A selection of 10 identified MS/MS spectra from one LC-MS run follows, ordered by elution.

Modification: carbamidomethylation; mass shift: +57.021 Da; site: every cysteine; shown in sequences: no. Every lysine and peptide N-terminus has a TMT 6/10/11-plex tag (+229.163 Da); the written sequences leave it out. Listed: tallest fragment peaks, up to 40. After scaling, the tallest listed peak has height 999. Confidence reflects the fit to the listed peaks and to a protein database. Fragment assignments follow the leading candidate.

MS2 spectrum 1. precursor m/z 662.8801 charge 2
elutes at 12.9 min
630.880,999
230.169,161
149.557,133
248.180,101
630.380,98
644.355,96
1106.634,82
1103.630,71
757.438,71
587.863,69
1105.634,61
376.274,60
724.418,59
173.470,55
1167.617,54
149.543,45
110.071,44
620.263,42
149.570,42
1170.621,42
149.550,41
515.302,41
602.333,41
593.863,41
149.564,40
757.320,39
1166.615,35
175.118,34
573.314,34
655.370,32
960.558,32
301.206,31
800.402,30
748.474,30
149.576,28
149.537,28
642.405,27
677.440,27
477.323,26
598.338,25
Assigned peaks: 376.274 -> y1 +K, 477.323 -> y2 +T, 677.440 -> y4 +SL, 748.474 -> y5 +A, 301.206 -> b1 +A, 960.558 -> y7-64, 630.880 -> prec-64^2+, 230.169 -> tag ion
Candidates:
- AM(+15.99)EASLTK (confidence 90%)

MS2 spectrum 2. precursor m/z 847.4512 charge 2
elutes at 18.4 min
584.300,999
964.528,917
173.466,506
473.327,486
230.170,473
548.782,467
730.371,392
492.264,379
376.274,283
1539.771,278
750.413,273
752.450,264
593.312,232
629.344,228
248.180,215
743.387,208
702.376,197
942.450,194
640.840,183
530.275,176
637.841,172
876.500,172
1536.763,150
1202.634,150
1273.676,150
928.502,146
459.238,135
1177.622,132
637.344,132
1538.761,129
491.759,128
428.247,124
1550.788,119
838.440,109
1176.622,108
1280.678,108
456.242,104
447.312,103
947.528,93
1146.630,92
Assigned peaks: 376.274 -> y1 +K, 447.312 -> y2 +A, 752.450 -> y5 +SAF, 964.528 -> y7 +PD, 1202.634 -> y9 +TH, 492.264 -> b2 +FD, 593.312 -> b3 +T, 730.371 -> b4 +H, 942.450 -> b6 +PD, 702.376 -> a4, 838.440 -> prec-18^2+, 230.170 -> tag ion
Candidates:
- FDTHPDSAFAK (confidence 99%)
Probable co-eluting peptide: VSHQTEANALIAQASTTNPK (3+), giving 473.327 -> y2, 876.500 -> y6, 947.528 -> y7, 1146.630 -> y9, 1280.678 -> b10

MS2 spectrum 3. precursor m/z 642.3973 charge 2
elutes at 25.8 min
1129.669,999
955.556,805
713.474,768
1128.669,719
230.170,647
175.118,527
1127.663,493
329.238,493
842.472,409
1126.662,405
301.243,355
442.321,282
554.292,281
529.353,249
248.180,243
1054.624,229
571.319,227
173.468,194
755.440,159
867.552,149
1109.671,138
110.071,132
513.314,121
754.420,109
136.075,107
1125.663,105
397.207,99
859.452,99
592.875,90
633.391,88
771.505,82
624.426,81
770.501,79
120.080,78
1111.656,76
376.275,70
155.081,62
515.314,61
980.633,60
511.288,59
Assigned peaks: 175.118 -> y1 +R, 571.319 -> y5, 755.440 -> y7 +LA, 842.472 -> y8 +S, 955.556 -> y9 +L, 329.238 -> b1 +V, 442.321 -> b2 +L, 529.353 -> b3 +S, 713.474 -> b5 +LA, 867.552 -> b7 +PG, 980.633 -> b8 +L, 1109.671 -> b9 +E, 554.292 -> y5-17, 624.426 -> b4-18, 301.243 -> a1, 633.391 -> prec-18^2+, 155.081 -> int(PG), 397.207 -> int(PGLE), 230.170 -> tag ion
Candidates:
- VLSLAPGLER (confidence 99%)

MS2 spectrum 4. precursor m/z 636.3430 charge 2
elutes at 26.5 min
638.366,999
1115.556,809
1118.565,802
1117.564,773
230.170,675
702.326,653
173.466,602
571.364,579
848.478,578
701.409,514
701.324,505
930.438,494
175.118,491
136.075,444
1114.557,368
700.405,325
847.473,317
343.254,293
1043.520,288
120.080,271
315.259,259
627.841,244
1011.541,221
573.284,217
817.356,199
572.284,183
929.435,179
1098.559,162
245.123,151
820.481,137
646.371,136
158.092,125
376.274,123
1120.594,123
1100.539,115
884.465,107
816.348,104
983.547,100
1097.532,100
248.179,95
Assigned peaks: 175.118 -> y1 +R, 572.284 -> y4 +FYS, 701.324 -> y5 +E, 816.348 -> y6 +D, 929.435 -> y7 +I, 343.254 -> b1 +I, 571.364 -> b3 +ID, 700.405 -> b4 +E, 847.473 -> b5 +F, 158.092 -> y1-17, 245.123 -> y2-17, 315.259 -> a1, 120.080 -> Imm-F, 136.075 -> Imm-Y, 230.170 -> tag ion
Candidates:
- IIDEFYSR (confidence 99%)

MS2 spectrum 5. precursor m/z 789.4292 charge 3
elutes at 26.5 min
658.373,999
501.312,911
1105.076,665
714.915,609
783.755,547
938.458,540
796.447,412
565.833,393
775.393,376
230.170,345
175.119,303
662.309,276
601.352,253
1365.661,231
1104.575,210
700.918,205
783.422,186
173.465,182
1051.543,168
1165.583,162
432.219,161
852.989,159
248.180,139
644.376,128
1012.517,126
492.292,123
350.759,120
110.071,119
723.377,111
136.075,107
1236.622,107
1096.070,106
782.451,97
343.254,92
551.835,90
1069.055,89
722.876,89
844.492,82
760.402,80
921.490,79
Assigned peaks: 175.119 -> y1 +R, 432.219 -> y3 +QE, 662.309 -> y5 +TE, 775.393 -> y6 +L, 938.458 -> y7 +Y, 1051.543 -> y8 +L, 1165.583 -> y9 +N, 1236.622 -> y10 +A, 1365.661 -> y11 +E, 1012.517 -> y14^2+ +KWD, 343.254 -> b1 +L, 350.759 -> b2^2+ +K, 501.312 -> b4^2+ +WD, 565.833 -> b5^2+ +E, 601.352 -> b6^2+ +A, 658.373 -> b7^2+ +N, 714.915 -> b8^2+ +L, 796.447 -> b9^2+ +Y, 852.989 -> b10^2+ +L, 783.422 -> prec-18^3+, 783.755 -> prec-17^3+, 136.075 -> Imm-Y, 230.170 -> tag ion
Candidates:
- LKWDEANLYLTEQER (confidence 99%)

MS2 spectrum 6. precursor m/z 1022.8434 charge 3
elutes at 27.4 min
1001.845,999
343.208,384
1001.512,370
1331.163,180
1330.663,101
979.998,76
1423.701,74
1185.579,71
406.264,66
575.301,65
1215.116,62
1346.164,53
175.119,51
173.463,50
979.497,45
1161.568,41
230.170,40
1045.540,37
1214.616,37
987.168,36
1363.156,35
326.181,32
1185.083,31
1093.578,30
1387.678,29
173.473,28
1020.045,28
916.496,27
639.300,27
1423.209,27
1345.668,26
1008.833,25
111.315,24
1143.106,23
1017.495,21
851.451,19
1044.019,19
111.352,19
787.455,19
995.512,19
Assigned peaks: 175.119 -> y1 +R, 343.208 -> y3 +PA, 1161.568 -> y10, 979.497 -> y17^2+, 1044.019 -> y18^2+ +E, 1214.616 -> y21^2+ +LVE, 1345.668 -> y23^2+ +FD, 639.300 -> b3 +M(+15.99)FD, 851.451 -> b5 +LV, 326.181 -> y3-17, 575.301 -> b3-64, 787.455 -> b5-64, 916.496 -> b6-64, 1045.540 -> b7-64, 1001.512 -> prec-64^3+, 230.170 -> tag ion, 979.998 -> y17^2+ isotope, 1001.845 -> prec-64^3+ isotope, 1215.116 -> y21^2+ isotope, 1346.164 -> y23^2+ isotope
Candidates:
- M(+15.99)FDLVEEQRPNSLTPVFVTCDPAR (confidence 90%)

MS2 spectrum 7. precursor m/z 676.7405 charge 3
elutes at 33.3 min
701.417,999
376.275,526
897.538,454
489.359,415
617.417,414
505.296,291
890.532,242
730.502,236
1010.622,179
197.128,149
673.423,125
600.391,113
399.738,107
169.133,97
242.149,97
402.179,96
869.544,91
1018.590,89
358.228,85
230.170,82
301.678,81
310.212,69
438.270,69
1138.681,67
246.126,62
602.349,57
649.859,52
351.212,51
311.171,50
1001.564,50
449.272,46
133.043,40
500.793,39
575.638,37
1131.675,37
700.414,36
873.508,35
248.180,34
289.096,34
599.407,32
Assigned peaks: 376.275 -> y1 +K, 489.359 -> y2 +I, 617.417 -> y3 +Q, 730.502 -> y4 +L, 890.532 -> y5 +C, 1018.590 -> y6 +Q, 1131.675 -> y7 +L, 358.228 -> b1 +Q, 505.296 -> b2 +F, 602.349 -> b3 +P, 701.417 -> b4 +V, 897.538 -> b6 +PV, 1010.622 -> b7 +L, 1138.681 -> b8 +Q, 599.407 -> y3-18, 600.391 -> y3-17, 873.508 -> y5-17, 1001.564 -> y6-17, 673.423 -> a4, 869.544 -> a6, 169.133 -> int(PV-28), 197.128 -> int(PV), 242.149 -> int(LQ), 289.096 -> int(QC), 310.212 -> int(PVL), 402.179 -> int(LQC), 438.270 -> int(PVLQ), 133.043 -> Imm-C(cam), 230.170 -> tag ion
Candidates:
- QFPVPVLQCLQIK (confidence 99%)

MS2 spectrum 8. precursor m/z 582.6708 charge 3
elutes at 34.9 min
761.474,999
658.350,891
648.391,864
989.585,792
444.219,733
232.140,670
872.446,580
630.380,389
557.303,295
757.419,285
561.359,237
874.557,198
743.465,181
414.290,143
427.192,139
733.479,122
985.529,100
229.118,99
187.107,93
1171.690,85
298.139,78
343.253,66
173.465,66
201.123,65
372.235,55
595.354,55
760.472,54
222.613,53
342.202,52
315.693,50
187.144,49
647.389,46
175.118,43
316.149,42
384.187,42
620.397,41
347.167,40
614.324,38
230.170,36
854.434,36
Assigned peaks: 175.118 -> y1 +R, 232.140 -> y2 +G, 347.167 -> y3 +D, 444.219 -> y4 +P, 222.613 -> y4^2+, 557.303 -> y5 +L, 658.350 -> y6 +T, 757.419 -> y7 +V, 872.446 -> y8 +D, 985.529 -> y9 +L, 343.253 -> b1 +I, 414.290 -> b2 +A, 561.359 -> b3 +F, 648.391 -> b4 +S, 761.474 -> b5 +L, 874.557 -> b6 +L, 989.585 -> b7 +D, 427.192 -> y4-17, 854.434 -> y8-18, 630.380 -> b4-18, 743.465 -> b5-18, 1171.690 -> b9-18, 620.397 -> a4, 733.479 -> a5, 201.123 -> int(SL), 229.118 -> int(LD), 298.139 -> int(DVT-18), 316.149 -> int(DVT), 342.202 -> int(LLD), 230.170 -> tag ion
Candidates:
- IAFSLLDVTLPDGR (confidence 99%)

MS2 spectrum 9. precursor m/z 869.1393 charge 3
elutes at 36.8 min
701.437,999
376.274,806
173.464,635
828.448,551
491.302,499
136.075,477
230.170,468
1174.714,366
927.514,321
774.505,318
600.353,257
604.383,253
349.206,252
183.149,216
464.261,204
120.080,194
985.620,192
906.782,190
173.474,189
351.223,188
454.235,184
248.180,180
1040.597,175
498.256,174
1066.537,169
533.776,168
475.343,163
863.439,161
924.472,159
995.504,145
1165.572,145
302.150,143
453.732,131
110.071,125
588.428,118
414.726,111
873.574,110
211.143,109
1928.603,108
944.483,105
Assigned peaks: 376.274 -> y1 +K, 475.343 -> y2 +V, 588.428 -> y3 +L, 774.505 -> y4 +W, 873.574 -> y5 +V, 1174.714 -> y8 +PGF, 927.514 -> y15^2+, 924.472 -> b6, 995.504 -> b7 +A, 1066.537 -> b8 +A, 302.150 -> int(PGF), 120.080 -> Imm-F, 136.075 -> Imm-Y, 230.170 -> tag ion
Candidates:
- EMVYTAAAM(+15.99)FAPGFVWLVK (confidence 99%)

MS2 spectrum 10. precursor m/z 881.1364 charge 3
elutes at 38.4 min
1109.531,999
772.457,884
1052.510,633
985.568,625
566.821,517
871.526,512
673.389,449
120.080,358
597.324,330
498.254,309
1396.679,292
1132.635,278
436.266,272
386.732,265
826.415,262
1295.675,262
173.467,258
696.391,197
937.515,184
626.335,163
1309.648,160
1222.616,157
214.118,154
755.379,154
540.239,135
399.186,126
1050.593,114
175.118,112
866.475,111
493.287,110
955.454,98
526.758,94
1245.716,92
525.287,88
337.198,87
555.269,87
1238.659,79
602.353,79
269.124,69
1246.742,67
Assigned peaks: 175.118 -> y1 +R, 525.287 -> y5, 626.335 -> y6 +T, 755.379 -> y7 +E, 826.415 -> y8 +A, 955.454 -> y9 +E, 1052.510 -> y10 +P, 526.758 -> y10^2+, 1109.531 -> y11 +G, 555.269 -> y11^2+, 1222.616 -> y12 +L, 1309.648 -> y13 +S, 1396.679 -> y14 +S, 602.353 -> b3 +LMQ, 673.389 -> b4 +A, 772.457 -> b5 +V, 871.526 -> b6 +V, 985.568 -> b7 +N, 1132.635 -> b8 +F, 1245.716 -> b9 +L, 214.118 -> int(VN), 120.080 -> Imm-F
Candidates:
- LMQAVVNFLSSLGPEAETGGVHR (confidence 99%)

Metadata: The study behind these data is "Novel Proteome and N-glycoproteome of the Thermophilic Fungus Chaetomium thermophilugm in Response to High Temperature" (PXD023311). The sample analysed here came from Thermochaetoides thermophila. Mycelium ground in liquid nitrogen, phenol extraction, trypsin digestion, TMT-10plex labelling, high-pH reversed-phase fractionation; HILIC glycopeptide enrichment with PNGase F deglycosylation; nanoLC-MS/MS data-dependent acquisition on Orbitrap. Conditions of this sample: strain: CGMCC 3.17990; material: mycelium; medium: CCM medium; time: 3 days growth; temperature: 30, 50 and 55 °C mixed in one TMT set; fraction: 18. Protein cleavage by trypsin. MS instrument: Q Exactive Plus | fragmentation: HCD.